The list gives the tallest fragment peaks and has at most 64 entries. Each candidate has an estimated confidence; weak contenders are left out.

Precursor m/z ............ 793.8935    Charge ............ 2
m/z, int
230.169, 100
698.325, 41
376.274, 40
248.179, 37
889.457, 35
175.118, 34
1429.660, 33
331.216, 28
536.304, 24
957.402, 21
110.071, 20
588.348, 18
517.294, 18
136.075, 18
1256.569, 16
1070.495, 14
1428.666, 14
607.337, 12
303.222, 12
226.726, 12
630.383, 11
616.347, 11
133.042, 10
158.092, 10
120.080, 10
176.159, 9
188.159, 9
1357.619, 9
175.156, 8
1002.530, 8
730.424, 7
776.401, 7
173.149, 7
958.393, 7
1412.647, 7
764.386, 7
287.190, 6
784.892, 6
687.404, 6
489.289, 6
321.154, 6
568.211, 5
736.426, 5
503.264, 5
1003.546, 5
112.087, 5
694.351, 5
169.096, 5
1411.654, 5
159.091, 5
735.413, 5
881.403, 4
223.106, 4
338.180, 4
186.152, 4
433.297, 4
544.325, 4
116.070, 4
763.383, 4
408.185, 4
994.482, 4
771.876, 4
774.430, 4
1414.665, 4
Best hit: (+229.16)-TWIGSDIC(+57.02)SYR - 0.99
Modifications: a TMT 6/10/11-plex tag on the N-terminus and carbamidomethylation on C8; Calculated mass: 1585.7762 Da; Matched intensity: 53%; Backbone bonds with an ion: 9 of 10; Species: Arabidopsis thaliana; Neutral mass: 1585.772 Da; Residues whose order the peaks leave open: C8-S9
Fragment assignments: R-NH3 immonium 112.087, C(cam) immonium 133.042, Y immonium 136.075, y1-NH3 158.092, W immonium 159.091, y1 175.118, cleaved tag 230.169, a1 303.222, y2-NH3 321.154, b1 331.216, y2 338.180, y3-NH3 408.185, b2 517.294, y4-NH3 568.211, b3 630.383, b4 687.404, y5 698.325, b5 774.430, precursor-H2O++ 784.892, b6 889.457, y8 957.402, y8 iso1 958.393, b7 1002.530, b7 iso1 1003.546, y9 1070.495, y10 1256.569

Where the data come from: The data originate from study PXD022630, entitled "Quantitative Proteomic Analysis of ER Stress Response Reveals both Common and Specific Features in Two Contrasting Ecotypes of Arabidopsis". The material is from Arabidopsis thaliana. Digestion was done with trypsin. MS/MS on Q Exactive, fragmentation by HCD.